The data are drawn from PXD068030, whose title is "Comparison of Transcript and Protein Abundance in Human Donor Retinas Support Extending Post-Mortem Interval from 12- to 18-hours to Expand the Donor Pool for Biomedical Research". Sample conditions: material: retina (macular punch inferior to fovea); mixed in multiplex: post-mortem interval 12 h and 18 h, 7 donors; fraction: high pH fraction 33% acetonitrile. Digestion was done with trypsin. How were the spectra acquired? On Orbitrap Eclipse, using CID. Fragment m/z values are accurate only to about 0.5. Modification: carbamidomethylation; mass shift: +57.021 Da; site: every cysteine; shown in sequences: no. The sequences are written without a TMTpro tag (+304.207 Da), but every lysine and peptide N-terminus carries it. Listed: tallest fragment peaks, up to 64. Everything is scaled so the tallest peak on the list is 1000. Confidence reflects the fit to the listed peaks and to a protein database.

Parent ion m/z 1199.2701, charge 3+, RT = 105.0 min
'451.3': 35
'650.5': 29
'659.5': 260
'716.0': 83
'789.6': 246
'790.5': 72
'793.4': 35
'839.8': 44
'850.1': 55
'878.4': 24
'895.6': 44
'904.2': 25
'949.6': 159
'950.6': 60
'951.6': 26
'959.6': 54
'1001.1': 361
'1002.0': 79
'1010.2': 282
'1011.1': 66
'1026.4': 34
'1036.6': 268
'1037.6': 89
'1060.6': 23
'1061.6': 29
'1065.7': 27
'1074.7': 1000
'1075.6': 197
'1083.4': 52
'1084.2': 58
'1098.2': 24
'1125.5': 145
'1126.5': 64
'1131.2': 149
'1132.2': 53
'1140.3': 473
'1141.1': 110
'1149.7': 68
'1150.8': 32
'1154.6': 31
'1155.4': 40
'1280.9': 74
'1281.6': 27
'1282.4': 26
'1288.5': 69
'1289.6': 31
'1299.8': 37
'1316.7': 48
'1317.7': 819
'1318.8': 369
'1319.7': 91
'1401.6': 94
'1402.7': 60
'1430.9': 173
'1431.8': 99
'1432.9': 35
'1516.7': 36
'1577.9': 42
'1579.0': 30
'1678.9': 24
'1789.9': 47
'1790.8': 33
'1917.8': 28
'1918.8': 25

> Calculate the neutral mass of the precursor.
The m/z less the proton mass (1.00728), all multiplied by 3, is 3594.788 Da.

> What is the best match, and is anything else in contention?
QCGCSEVYLDCLQTFLPALSCPLQK 0.99

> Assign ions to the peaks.
451.3 -> y1+ | 659.5 -> y9++ | 716.0 -> y10++ | 789.6 -> y4+ | 790.5 -> y4+ iso1 | 793.4 -> b4-NH3+ | 904.2 -> y13++ | 949.6 -> y5+ | 959.6 -> b13++ | 1001.1 -> b14-H2O++ | 1010.2 -> b14++ | 1026.4 -> b6+ | 1036.6 -> y6+ | 1037.6 -> y6+ iso1 | 1074.7 -> b15-H2O++ | 1083.4 -> b15++ | 1098.2 -> y16++ | 1125.5 -> b7+ | 1126.5 -> b7+ iso1 | 1131.2 -> b16-H2O++ | 1140.3 -> b16++ | 1149.7 -> y7+ | 1150.8 -> y7+ iso1 | 1154.6 -> y17++ | 1280.9 -> b19++ | 1288.5 -> b8+ | 1289.6 -> b8+ iso1 | 1299.8 -> y9-H2O+ | 1317.7 -> y9+ | 1318.8 -> y9+ iso1 | 1401.6 -> b9+ | 1402.7 -> b9+ iso1 | 1430.9 -> y10+ | 1431.8 -> y10+ iso1 | 1516.7 -> b10+ | 1577.9 -> y11+ | 1579.0 -> y11+ iso1 | 1678.9 -> y12+ | 1789.9 -> b12+ | 1790.8 -> b12+ iso1 | 1917.8 -> b13+ | 1918.8 -> b13+ iso1

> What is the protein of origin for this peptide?
Exportin-T (XPOT, O43592), residues 673 to 697.